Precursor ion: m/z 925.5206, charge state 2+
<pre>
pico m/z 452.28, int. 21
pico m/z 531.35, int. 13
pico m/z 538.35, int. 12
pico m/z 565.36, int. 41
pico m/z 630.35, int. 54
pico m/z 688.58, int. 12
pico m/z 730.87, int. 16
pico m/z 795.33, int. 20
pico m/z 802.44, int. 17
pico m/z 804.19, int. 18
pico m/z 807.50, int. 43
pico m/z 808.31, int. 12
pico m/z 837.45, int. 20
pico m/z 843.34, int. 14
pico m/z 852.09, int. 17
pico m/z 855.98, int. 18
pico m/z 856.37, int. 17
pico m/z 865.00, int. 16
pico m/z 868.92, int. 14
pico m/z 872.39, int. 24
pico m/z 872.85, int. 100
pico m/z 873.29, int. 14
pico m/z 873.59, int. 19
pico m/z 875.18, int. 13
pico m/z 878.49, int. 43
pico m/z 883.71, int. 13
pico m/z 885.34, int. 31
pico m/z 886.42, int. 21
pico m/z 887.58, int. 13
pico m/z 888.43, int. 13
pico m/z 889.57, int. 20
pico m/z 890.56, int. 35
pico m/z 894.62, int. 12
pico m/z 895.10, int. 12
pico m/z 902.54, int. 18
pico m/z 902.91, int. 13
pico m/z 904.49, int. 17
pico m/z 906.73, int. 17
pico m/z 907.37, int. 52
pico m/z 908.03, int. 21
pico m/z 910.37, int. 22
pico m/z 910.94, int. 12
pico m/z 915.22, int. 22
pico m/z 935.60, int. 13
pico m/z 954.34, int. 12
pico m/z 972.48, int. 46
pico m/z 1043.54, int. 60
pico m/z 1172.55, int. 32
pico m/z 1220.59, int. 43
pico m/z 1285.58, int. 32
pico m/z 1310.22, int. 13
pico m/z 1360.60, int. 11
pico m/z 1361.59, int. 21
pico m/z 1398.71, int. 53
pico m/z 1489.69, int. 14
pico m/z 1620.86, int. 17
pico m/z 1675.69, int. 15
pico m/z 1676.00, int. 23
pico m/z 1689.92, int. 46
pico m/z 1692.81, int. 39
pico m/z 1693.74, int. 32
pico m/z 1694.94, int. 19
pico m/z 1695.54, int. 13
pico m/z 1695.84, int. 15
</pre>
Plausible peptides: {"(+304.21)-FLLEAGIGDVAVADR": "toss-up", "(+304.21)-FLLEAGLGDVAVADR": "toss-up"}
Mass alone cannot separate the I and L versions.
Fragment assignments for the first candidate:
* 531.35 = y5
* 630.35 = y6 +V
* 802.44 = y8 +GD
* 972.48 = y10 +GI
* 1043.54 = y11 +A
* 1172.55 = y12 +E
* 1285.58 = y13 +L
* 1398.71 = y14 +L
* 452.28 = b1 +(+304.21)-F
* 565.36 = b2 +L
* 807.50 = b4 +LE
* 878.49 = b5 +A
* 935.60 = b6 +G
* 1220.59 = b9 +IGD
* 1489.69 = b12 +VAV
* 1676.00 = b14 +AD
* 808.31 = b4 isotope

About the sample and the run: The sample was taken from Streptomyces formicae. Sample details: material: whole-cell biomass; medium: SFM agar; time: 5 days growth. The digest was prepared with trypsin. Instrument used: Orbitrap Eclipse. Fragmentation used: CID. Fragment masses are of low resolution, good to about 0.5 m/z.